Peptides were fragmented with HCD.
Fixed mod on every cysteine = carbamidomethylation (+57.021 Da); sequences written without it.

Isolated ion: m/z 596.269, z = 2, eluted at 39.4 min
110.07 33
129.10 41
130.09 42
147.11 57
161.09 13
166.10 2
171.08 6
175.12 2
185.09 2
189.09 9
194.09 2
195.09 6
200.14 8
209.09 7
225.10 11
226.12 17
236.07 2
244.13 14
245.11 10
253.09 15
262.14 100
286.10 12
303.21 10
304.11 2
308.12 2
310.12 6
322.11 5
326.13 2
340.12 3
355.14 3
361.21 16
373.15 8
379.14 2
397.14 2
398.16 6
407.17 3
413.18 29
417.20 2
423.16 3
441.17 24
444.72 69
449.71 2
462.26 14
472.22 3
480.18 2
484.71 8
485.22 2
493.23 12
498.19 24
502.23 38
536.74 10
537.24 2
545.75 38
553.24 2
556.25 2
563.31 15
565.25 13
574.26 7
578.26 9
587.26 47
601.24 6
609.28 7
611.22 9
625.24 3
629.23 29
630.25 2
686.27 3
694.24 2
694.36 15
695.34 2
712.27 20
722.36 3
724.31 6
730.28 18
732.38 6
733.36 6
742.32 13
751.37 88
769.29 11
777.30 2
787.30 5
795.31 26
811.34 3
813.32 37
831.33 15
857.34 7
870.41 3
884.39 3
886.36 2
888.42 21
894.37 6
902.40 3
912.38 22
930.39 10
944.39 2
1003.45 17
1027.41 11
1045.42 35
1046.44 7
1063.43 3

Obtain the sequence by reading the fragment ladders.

The precursor ion at m/z 596.269 carries charge 2+, so its neutral mass is 1190.523 Da.

We read the y series from the C-terminus, starting from water plus a proton (19.018):
y1 147.11: +128.09 = K
y2 262.14: +115.03 = D
y3 361.21: +99.07 = V
y4 462.26: +101.05 = T
y5 563.31: +101.05 = T
y7 751.37: +188.06 = perhaps G + M, or S + T (order unknown)
y8 888.42: +137.05 = H
y9 1003.45: +115.03 = D
From the last y ion up to MH+: 188.08 = perhaps G + M, or S + T (order unknown)

b ladder, starting at 1.007 for a proton, read from the N-terminus:
b2 189.09: +188.08 = perhaps S + T (order unknown)
b3 304.11: +115.02 = D
b4 441.17: +137.06 = H
b5 498.19: +57.02 = G
b6 629.23: +131.04 = M
b7 730.28: +101.05 = T
b8 831.33: +101.05 = T
b9 930.39: +99.06 = V
b10 1045.42: +115.03 = D
Gap between the last b ion and the whole peptide (MH+, less water): 128.10 = K

That gives [188.08 Da]DHGMTTVDK; these steps do not settle the rest.

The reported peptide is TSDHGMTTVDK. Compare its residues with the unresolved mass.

Gap 188.08 -> TS (188.080)
Peptide mass: 1190.524 Da (calculated).

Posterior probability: 99%
Ions assigned: 262.14 -> y2, 751.37 -> y7, 444.72 -> y8(2+), 147.11 -> y1, 587.26 -> p-H2O(2+), 130.09 -> y1-NH3, 129.10 -> y1-H2O, 545.75 -> y10(2+), 502.23 -> y9(2+), 813.32 -> b8-H2O, 1045.42 -> b10, 110.07 -> H immonium, 413.18 -> a4, 629.23 -> b6, 441.17 -> b4, 498.19 -> b5, 912.38 -> b9-H2O, 888.42 -> y8, 712.27 -> b7-H2O, 730.28 -> b7, 1003.45 -> y9, 361.21 -> y3, 563.31 -> y5, 831.33 -> b8, 253.09 -> int DH, 462.26 -> y4, 244.13 -> y2-H2O, 161.09 -> a2, 493.23 -> y9-H2O(2+), 286.10 -> b3-H2O, 1027.41 -> b10-H2O, 225.10 -> int DH-CO, 536.74 -> y10-H2O(2+), 245.11 -> y2-NH3, 930.39 -> b9, 611.22 -> b6-H2O, 189.09 -> b2, 733.36 -> y7-H2O, 195.09 -> int HG, 310.12 -> int DHG, 601.24 -> a6, 171.08 -> b2-H2O, 322.11 -> int SDH-H2O, 423.16 -> b4-H2O, 902.40 -> a9, 340.12 -> int SDH, 870.41 -> y8-H2O, 407.17 -> b8-H2O(2+), 397.14 -> int SDHG, 417.20 -> int TTVD, 326.13 -> int HGM, 537.24 -> y10-NH3(2+), 304.11 -> b3, 480.18 -> b5-H2O